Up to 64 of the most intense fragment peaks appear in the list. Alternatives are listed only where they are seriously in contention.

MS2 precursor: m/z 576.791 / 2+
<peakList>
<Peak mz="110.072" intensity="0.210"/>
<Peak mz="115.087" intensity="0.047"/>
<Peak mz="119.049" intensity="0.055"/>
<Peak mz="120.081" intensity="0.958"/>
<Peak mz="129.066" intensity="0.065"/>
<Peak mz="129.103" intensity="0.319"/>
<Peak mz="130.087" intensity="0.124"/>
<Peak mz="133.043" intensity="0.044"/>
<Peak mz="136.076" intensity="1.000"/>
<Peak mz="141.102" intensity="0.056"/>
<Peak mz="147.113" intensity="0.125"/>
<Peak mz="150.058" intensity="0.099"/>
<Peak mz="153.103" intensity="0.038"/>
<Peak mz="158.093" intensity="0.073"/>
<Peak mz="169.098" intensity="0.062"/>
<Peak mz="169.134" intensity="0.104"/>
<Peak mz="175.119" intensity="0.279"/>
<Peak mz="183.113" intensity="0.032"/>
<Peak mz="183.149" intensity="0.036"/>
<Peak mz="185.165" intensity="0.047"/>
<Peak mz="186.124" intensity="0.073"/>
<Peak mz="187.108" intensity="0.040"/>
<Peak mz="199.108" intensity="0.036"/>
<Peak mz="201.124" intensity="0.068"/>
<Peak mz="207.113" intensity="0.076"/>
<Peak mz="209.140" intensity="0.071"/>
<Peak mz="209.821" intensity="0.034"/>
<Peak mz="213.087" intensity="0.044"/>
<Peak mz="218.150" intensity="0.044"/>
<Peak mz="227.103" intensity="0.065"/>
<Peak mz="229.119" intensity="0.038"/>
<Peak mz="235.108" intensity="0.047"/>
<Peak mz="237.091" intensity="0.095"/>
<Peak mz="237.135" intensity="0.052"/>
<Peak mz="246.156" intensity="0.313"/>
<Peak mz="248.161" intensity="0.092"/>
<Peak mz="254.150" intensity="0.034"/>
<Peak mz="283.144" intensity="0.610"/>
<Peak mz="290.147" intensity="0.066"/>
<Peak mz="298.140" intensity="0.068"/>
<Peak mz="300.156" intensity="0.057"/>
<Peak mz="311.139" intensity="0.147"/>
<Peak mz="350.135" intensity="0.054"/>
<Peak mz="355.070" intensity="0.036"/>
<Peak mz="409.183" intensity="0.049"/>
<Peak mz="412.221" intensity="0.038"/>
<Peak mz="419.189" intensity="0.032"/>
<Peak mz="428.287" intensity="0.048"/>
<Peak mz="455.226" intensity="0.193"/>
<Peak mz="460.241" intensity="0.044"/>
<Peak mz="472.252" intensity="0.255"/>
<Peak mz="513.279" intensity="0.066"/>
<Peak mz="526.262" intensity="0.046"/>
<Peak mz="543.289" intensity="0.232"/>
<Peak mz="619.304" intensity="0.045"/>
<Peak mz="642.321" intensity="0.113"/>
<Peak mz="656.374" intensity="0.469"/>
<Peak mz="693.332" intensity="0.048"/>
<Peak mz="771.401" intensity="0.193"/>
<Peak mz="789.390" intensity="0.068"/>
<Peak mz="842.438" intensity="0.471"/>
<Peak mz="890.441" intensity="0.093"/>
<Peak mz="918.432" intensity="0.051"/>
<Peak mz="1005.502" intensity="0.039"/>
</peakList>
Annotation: [(175.119, "y1"), (246.156, "y2"), (472.252, "y4"), (543.289, "y5"), (656.374, "y6"), (771.401, "y7"), (842.438, "y8"), (1005.502, "y9"), (311.139, "b2"), (158.093, "y1-NH3"), (455.226, "y4-NH3"), (526.262, "y5-NH3"), (283.144, "a2"), (141.102, "int. AP-CO"), (169.098, "int. AP"), (199.108, "int. PE-CO"), (201.124, "int. DL-CO"), (207.113, "int. YA-CO"), (227.103, "int. PE"), (229.119, "int. DL"), (235.108, "int. YA"), (298.140, "int. APE"), (300.156, "int. ADL"), (350.135, "int. YAD"), (120.081, "imm(F)"), (136.076, "imm(Y)")]
Suggested sequence: FYADLAPEAR 0.99
Modified residues: none
Monoisotopic mass: 1151.5611 Da
Matched intensity: 68%
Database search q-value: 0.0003
Source protein: UDP-N-acetylhexosamine pyrophosphorylase-like protein 1 (Uap1l1, Q3TW96)
Location: 22-31
Species: Mus musculus
Order not fixed by the main ion series: P7-E8

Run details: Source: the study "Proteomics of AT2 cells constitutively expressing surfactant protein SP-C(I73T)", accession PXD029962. Sampled organism(s): Mus musculus. Sample conditions: strain: C57BL/6J; material: isolated lung alveolar type 2 cells; genotype: wild type (WT/CreERT). Protein cleavage by trypsin. Instrument and fragmentation method: Q Exactive HF, HCD.